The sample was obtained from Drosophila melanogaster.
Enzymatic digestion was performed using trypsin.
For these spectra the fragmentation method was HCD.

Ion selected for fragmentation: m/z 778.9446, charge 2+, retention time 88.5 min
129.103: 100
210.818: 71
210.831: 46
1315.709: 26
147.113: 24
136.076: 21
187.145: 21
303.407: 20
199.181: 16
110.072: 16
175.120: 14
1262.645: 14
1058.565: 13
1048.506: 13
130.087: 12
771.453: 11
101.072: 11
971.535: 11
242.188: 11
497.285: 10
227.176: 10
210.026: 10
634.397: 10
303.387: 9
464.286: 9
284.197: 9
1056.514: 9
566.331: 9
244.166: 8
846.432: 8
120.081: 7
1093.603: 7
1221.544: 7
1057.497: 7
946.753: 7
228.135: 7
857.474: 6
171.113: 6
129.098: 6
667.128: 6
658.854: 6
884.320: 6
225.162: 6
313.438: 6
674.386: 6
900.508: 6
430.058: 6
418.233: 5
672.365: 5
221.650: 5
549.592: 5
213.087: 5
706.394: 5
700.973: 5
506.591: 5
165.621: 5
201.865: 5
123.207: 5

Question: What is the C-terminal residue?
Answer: Residue: lysine (K).

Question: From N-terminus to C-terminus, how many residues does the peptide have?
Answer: It has 15 residues.

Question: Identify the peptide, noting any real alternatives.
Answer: LKGSISAEHGIGFLK
Estimated confidence: 0.99

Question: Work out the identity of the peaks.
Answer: y1-H2O (129.10), y13 (1315.71), y1 (147.11), H immonium (110.07), y10 (1058.57), y1-NH3 (130.09), y7 (771.45), y9 (971.54), b2 (242.19), y6 (634.40), y4 (464.29), F immonium (120.08), b11 (1093.60), int(GIG) (228.14), b2-NH3 (225.16), y8 (900.51)

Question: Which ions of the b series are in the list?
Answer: b2 and b11.